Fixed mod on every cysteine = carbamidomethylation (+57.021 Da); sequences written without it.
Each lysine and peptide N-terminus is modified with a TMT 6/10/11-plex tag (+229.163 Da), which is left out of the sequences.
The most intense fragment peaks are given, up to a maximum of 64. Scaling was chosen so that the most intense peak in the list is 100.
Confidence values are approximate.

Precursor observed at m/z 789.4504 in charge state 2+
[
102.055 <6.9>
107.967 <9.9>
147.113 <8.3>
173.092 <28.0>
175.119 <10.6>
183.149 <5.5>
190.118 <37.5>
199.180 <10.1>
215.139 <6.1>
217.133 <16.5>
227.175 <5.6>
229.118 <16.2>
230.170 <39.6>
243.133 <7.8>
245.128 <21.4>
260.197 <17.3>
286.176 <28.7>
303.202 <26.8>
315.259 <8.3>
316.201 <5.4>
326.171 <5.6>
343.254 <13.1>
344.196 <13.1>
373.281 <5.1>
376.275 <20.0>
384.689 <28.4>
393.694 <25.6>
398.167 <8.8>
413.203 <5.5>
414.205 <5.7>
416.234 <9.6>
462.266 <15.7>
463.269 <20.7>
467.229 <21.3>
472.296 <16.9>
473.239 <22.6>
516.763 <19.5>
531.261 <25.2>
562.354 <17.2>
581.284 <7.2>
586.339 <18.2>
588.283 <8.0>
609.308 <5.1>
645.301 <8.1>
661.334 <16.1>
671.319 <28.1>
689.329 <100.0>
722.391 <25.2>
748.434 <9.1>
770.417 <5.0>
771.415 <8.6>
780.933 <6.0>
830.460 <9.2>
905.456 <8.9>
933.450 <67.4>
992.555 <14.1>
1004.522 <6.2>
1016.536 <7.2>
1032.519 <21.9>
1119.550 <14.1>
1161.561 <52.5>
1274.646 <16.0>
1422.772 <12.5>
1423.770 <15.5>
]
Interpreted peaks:
376.275 → y1
562.354 → y2
748.434 → y3
992.555 → y5
343.254 → b1
472.296 → b2
586.339 → b3
830.460 → b5
1016.536 → b6
315.259 → a1
780.933 → prec-NH3++
102.055 → imm. E
230.170 → cleaved tag
Match: LENPFWWK - 85%
Calculated mass: 1576.8808 Da
Mass error: +3.5 ppm
Matched intensity: 17%
Precursor neutral mass: 1576.886 Da
Specificity: one end was not made by the enzyme
Residues whose order the peaks leave open: P4-F5

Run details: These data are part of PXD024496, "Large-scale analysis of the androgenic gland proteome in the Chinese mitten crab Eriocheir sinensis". The analysed material came from Eriocheir sinensis. Sample conditions: material: androgenic gland. Proteins were cut into peptides with trypsin. MS2 spectra: HCD, acquired on Q Exactive HF.